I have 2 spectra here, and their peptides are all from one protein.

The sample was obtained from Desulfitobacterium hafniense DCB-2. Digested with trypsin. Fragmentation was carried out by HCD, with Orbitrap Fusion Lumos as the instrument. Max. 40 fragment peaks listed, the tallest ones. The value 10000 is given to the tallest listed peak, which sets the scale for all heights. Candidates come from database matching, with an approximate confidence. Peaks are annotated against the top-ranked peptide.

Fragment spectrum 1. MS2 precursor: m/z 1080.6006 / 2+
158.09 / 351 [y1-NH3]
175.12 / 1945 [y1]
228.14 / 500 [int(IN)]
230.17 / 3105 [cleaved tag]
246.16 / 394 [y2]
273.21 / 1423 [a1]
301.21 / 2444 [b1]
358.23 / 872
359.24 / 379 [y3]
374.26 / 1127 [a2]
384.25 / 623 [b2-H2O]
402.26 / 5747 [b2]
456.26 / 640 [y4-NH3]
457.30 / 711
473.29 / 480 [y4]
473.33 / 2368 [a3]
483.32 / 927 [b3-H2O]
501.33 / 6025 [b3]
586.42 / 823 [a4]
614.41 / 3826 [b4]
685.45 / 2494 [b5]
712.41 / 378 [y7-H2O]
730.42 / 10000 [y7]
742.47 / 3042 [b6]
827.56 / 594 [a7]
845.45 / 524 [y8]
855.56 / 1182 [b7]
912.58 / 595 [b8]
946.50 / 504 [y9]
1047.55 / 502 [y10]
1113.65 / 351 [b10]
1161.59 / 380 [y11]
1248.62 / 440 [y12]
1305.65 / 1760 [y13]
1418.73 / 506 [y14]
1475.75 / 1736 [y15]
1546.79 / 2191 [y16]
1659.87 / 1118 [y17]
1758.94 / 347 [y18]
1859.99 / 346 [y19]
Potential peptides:
- [+229.1629]-ATVIAGIGSNTTDGSINLAR [secure]

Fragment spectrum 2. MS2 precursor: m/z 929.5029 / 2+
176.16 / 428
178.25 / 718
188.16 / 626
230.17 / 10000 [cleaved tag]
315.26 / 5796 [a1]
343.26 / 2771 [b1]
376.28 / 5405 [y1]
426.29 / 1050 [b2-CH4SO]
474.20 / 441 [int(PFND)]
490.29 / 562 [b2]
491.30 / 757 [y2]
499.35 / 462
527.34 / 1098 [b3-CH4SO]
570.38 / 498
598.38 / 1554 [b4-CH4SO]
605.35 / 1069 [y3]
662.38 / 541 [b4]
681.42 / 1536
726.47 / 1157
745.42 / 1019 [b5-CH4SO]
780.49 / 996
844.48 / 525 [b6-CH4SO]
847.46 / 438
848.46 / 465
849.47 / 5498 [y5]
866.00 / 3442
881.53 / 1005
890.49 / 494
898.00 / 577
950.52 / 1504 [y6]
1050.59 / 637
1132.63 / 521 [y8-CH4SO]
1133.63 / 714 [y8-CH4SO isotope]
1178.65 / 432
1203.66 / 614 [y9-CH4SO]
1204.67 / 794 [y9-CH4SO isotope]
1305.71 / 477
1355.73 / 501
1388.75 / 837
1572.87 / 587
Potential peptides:
- [+229.1629]-IM[+15.9949]TAM[+15.9949]VTPFNDK[+229.1629] [secure]

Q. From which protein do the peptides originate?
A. 4-hydroxy-tetrahydrodipicolinate synthase (dapA, B8FQY8).

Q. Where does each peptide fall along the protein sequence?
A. IMTAMVTPFNDK (6-17), ATVIAGIGSNTTDGSINLAR (72-91).

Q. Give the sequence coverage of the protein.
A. 32 of 291 residues; coverage 11%.